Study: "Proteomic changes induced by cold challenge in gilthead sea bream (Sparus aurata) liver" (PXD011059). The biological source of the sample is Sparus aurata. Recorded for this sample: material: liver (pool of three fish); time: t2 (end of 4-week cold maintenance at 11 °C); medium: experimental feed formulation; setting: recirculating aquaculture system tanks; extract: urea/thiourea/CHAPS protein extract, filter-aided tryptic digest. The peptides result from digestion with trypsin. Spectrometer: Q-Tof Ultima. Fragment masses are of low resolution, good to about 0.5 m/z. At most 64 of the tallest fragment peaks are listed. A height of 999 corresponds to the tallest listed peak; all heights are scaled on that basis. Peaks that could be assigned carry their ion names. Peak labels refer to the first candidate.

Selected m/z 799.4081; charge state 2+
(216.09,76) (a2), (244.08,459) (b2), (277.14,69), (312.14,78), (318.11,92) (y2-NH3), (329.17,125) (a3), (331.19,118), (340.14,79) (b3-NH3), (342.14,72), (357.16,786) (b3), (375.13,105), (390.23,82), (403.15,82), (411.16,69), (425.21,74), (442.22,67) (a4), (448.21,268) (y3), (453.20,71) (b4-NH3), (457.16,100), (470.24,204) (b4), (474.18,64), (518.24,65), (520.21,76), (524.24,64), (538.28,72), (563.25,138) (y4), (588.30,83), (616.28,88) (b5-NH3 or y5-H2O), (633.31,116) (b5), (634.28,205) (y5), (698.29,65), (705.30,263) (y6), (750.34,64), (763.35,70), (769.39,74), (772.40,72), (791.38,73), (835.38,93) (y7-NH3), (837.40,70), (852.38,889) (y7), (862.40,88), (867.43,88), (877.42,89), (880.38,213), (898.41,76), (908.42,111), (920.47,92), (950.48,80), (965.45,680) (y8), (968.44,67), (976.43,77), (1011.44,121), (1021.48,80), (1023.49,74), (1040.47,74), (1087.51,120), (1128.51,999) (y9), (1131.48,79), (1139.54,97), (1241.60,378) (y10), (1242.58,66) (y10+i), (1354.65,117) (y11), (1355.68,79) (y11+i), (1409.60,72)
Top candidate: NELLYIFAADLC[Carbamidomethyl]R (99%)
Molecular formula: C72H112N18O21S | Monoisotopic mass: 1596.7970 Da | Error: +2.9 ppm | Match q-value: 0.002 | Measured neutral mass: 1596.802 Da